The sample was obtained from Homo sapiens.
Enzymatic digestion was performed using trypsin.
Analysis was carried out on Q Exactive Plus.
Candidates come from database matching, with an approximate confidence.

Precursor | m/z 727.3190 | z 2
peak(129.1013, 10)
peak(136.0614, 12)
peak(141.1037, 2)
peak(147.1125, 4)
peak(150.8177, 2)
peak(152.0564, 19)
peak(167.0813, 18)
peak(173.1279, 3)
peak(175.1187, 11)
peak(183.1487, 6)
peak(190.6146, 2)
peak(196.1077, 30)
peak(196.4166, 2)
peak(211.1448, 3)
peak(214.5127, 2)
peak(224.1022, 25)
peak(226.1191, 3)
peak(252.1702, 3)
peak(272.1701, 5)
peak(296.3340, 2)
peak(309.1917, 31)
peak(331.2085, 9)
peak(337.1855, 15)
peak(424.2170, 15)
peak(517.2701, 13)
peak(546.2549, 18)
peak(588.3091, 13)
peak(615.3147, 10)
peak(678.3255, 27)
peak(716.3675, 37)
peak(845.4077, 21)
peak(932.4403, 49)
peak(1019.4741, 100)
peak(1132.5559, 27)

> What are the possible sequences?
GS(ph)PLSSEGAAGEGVR (almost certain)

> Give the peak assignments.
y1 (175.12); int. PL-CO (183.15); int. PL (211.14); b3-H3PO4 (224.10); y3 (331.21); b4-H3PO4 (337.19); b5-H3PO4 (424.22); y5 (517.27); y6 (588.31); y13++ (615.31); precursor-H3PO4++ (678.33); y8 (716.37); y9 (845.41); y10 (932.44); y11 (1019.47); y12 (1132.56)

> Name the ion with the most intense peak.
m/z 1019.4741: y11, the last 11 residues (SSEGAAGEGVR), charge 1+.

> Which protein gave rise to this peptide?
CapZ-interacting protein (RCSD1, Q6JBY9), residues 215 to 229.

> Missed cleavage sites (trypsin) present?
Missed cleavages: none.

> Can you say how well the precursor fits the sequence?
The expected m/z is 727.3196, making the error -0.8 ppm.